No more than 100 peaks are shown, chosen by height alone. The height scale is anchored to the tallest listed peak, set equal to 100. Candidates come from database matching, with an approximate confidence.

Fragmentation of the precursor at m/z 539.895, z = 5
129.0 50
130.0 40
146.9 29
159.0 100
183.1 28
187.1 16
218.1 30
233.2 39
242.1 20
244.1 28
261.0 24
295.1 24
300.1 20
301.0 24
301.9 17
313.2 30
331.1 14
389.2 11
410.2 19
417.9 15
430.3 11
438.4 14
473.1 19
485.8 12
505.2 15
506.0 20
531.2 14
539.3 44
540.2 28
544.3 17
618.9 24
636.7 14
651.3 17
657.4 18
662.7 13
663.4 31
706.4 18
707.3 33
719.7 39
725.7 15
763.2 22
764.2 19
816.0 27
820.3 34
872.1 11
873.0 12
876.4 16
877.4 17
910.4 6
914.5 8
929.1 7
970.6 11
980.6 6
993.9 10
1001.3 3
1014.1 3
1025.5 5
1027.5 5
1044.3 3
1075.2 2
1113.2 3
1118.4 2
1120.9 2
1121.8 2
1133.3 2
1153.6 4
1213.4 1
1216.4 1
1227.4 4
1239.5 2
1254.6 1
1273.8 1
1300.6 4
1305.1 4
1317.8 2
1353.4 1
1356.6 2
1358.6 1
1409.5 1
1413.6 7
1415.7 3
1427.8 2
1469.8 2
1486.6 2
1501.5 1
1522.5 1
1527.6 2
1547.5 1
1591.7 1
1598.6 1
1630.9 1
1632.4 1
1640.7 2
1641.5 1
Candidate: QLAPIWDQLGEKYKDHESIIIAK (prob. 0.98)
PTMs: none
Molecular formula: C124H195N31O36
Monoisotopic mass: 2694.4381 Da
Explained intensity: 34%
Order not fixed by the main ion series: Q1-L2, I5-W6, D7-L9, G10-Y13, H16-I20
Fragment matches:
* 146.9 = y1
* 218.1 = y2
* 331.1 = y3
* 910.4 = y8
* 1025.5 = y9
* 1153.6 = y10
* 1630.9 = y14
* 816.0 = y14^2
* 544.3 = y14^3
* 993.9 = y17^2
* 663.4 = y17^3
* 1227.4 = y21^2
* 242.1 = b2
* 313.2 = b3
* 410.2 = b4
* 129.0 = y1-H2O
* 1427.8 = y12-NH3
* 295.1 = b3-H2O
* 505.2 = b5-H2O
* 159.0 = imm(W)

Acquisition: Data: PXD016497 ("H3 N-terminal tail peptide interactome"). Sample origin: Xenopus laevis. Experimental condition: material: egg extract; extract: biotinylated H3.3 N-terminal tail peptide pull-down, streptavidin beads. The proteins had been digested by trypsin. Peptides were fragmented with HCD and the spectra were recorded on Orbitrap Fusion. Fragment tolerance: 0.5 m/z.